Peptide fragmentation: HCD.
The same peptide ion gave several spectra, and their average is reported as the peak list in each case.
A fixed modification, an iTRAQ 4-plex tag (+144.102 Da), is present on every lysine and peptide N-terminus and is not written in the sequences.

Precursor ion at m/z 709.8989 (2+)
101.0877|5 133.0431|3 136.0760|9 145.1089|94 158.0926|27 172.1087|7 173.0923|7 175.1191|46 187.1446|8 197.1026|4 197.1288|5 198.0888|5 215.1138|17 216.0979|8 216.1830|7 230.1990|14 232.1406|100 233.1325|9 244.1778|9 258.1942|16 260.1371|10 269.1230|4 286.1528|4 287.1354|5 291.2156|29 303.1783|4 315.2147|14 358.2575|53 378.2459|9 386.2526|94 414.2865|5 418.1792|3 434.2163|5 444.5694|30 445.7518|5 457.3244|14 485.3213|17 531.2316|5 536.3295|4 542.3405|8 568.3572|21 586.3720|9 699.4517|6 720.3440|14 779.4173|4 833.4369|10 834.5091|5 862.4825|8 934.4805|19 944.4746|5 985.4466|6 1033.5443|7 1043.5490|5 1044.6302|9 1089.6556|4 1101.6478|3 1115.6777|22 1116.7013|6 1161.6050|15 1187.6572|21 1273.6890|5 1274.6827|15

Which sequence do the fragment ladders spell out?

The precursor at m/z 709.8989 with charge 2+ has a neutral mass of 1417.783 Da.

The y-ion series, read from the C-terminus, with a start of 19.018 (water plus a proton):
y1 175.1191: +156.1013 = R
y2 232.1406: +57.0215 = G
y3 303.1783: +71.0377 = A
y4 434.2163: +131.0380 = M
y ion 720.3440: +286.1277 = an unresolved gap
y ion 833.4369: +113.0929 = L/I
y ion 934.4805: +101.0436 = T
y ion 1033.5443: +99.0638 = V
y ion 1161.6050: +128.0607 = a gap consistent with Q, or A + G
Taking the last y ion from MH+ leaves 257.19 = L/I with the terminal +144.10

Beginning at a proton (1.007), read the b ions from the N-terminus:
b1 258.1942: +257.1869 = L/I with the terminal +144.10
b2 315.2147: +57.0205 = G
b3 386.2526: +71.0379 = A
b4 485.3213: +99.0687 = V
b5 586.3720: +101.0507 = T
b6 699.4517: +113.0797 = L/I
b ion 1187.6572: +488.2055 = an unresolved gap
Whole peptide (MH+, less water) minus the last b ion: 213.12 = a gap consistent with G + R, or N + V

Together the steps give LGAVTL(286.1277 Da)MAGR, with each open stretch written as its mass. L is written for L/I.

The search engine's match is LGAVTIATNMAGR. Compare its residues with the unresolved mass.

ATN weighs 286.128, for the gap of 286.1277.
Total: 1417.783 Da calculated, 1417.783 Da from the precursor.

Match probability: 0.99
Marked peaks: {"232.1406": "y2", "145.1089": "cleaved tag", "386.2526": "b3", "358.2575": "a3", "175.1191": "y1", "158.0926": "y1-NH3", "568.3572": "b5-H2O", "1187.6572": "b11", "934.4805": "y9", "215.1138": "y2-NH3", "485.3213": "b4", "258.1942": "b1", "1161.6050": "y12", "230.1990": "a1", "457.3244": "a4", "720.3440": "y7", "315.2147": "b2", "833.4369": "y8", "586.3720": "b5", "216.0979": "int. TN", "1033.5443": "y10", "173.0923": "int. AT", "699.4517": "b6", "434.2163": "y4", "531.2316": "y5-NH3", "287.1354": "int. ATN", "198.0888": "int. TN-H2O", "269.1230": "int. ATN-H2O", "286.1528": "y3-NH3", "303.1783": "y3", "418.1792": "int. ATNM"}